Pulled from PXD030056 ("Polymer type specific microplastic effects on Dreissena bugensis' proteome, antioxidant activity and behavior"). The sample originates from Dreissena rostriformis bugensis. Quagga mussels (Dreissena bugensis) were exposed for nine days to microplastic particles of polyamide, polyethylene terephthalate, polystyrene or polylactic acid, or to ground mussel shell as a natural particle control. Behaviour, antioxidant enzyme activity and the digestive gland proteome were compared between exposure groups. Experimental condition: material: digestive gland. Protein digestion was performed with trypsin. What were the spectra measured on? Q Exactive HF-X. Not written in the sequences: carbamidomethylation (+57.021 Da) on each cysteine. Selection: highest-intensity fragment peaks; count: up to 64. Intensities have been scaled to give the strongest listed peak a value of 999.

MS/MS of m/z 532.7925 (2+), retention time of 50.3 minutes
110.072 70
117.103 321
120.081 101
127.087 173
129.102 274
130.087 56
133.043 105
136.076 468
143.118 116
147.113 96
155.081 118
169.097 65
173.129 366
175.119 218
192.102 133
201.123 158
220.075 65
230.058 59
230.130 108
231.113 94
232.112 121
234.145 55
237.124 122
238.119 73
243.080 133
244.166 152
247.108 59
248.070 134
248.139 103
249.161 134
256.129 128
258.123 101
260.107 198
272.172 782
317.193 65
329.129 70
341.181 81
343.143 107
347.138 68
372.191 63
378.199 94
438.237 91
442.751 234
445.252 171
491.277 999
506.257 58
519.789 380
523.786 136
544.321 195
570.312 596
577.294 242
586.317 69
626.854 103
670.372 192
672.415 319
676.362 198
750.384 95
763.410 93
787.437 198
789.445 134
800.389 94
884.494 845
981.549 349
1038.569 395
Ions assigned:
- Imm-F, 120.081
- y1-H2O+, 129.102
- y1-NH3+, 130.087
- y1+, 147.113
- y2+, 234.145
- a2+, 248.139
- b2-H2O+, 258.123
- b3-NH3+, 372.191
- y4+, 378.199
- y5+, 506.257
- precursor-H2O++, 523.786
- y6+, 577.294
- y7+, 676.362
- y8+, 789.445
Best candidate: QFIVAQGSSK
Confidence in the match: 90%
Modifications: none; Formula: C47H77N13O15; Mass error: +4.0 ppm; Explained intensity: 14%; Protein: glutamate--tRNA ligase (DPMN_099583, A0A9D4LF73); Precursor neutral mass: 1063.570 Da; Order not fixed by the main ion series: Q1-F2, G7-S8
Likely also present: VCSITGPPDKVQAAR [z=3] - y1+ 175.119, b2+ 260.107, y3+ 317.193, b3+ 347.138, y4+ 445.252, y5+ 544.321, y6+ 672.415, y7+ 787.437, y8+ 884.494, y9+ 981.549, y10+ 1038.569